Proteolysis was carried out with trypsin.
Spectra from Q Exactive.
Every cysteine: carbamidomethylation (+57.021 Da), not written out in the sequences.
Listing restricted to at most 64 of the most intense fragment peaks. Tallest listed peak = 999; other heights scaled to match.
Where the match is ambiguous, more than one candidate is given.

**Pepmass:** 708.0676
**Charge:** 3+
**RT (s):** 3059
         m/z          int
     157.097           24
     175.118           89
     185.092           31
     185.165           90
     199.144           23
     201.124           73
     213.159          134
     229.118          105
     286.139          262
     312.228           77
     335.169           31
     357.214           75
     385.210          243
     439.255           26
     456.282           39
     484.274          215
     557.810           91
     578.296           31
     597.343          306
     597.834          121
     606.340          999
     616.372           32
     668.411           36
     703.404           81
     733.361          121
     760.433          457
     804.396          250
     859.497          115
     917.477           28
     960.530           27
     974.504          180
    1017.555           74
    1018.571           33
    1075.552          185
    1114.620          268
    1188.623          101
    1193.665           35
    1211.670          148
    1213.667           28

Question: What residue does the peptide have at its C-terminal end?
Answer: Arginine, symbol R.

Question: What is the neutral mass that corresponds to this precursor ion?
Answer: The calculation (m/z − 1.00728) × 3 returns 2121.181 Da.

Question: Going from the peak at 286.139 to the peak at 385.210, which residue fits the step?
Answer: They sit 99.071 apart, and that matches valine (V) (residue mass 99.068).

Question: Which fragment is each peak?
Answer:
175.12	y1 +R
616.37	y5
703.40	y6 +S
760.43	y7 +G
859.50	y8 +V
960.53	y9 +T
1017.56	y10 +G
1114.62	y11 +P
557.81	y11²⁺
1211.67	y12 +P
606.34	y12²⁺
286.14	b3 +GDL
385.21	b4 +V
484.27	b5 +V
1193.67	y12-H2O
597.34	y12-H2O²⁺
597.83	y12-NH3²⁺
357.21	a4
456.28	a5
157.10	int VG
185.09	int SP
185.17	int LV-CO
199.14	int VV
201.12	int TV
213.16	int LV
312.23	int LVV

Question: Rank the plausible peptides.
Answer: GDLVVIVAGSPPGTVGSTNLIR
Probability correct: 99%
Likely co-fragmented peptide: EVLTGIAGWVTDR (2+, m/z 708.88): b2 229.12, y6 733.36, y7 804.40, y8 917.48, y9 974.50, y10 1075.55